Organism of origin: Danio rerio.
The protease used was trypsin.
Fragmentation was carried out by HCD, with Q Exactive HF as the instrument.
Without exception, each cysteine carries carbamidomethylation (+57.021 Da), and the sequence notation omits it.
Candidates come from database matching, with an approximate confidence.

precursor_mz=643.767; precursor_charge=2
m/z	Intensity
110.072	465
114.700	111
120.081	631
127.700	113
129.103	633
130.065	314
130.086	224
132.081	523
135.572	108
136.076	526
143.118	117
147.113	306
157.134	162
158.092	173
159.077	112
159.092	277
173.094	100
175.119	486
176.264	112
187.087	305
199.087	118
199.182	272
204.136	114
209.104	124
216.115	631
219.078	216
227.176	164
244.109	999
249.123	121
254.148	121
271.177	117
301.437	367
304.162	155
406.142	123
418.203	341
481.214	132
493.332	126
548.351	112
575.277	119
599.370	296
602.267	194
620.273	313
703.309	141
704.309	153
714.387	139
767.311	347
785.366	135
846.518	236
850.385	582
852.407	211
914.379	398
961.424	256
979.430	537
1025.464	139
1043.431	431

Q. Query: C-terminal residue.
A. Residue: arginine (R).

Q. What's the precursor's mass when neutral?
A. In daltons, 1285.519, from (m/z − 1.00728) × 2.

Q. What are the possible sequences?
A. GWEFM[+15.9949]W[+15.9949]NER (strong, 90%)

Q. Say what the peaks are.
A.
immonium F 120.08
y1-NH3 158.09
immonium W 159.09
y1 175.12
a2 216.12
b2 244.11
y2 304.16
y3 418.20
y4-H2O 602.27
y4 620.27
y5 767.31
y6-CH4SO 850.39
y6 914.38
y7-CH4SO 979.43
y7 1043.43

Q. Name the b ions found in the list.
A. b2.

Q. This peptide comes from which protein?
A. Creatine kinase U-type, mitochondrial (ckmt1, Q7ZUN7), residues 302 to 310; it is shared, with other genes numbering 2.

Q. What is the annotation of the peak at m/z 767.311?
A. For m/z 767.311, the assignment is y5: the last 5 residues (MWNER), charge 1+.

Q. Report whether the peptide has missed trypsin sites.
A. Count: 0.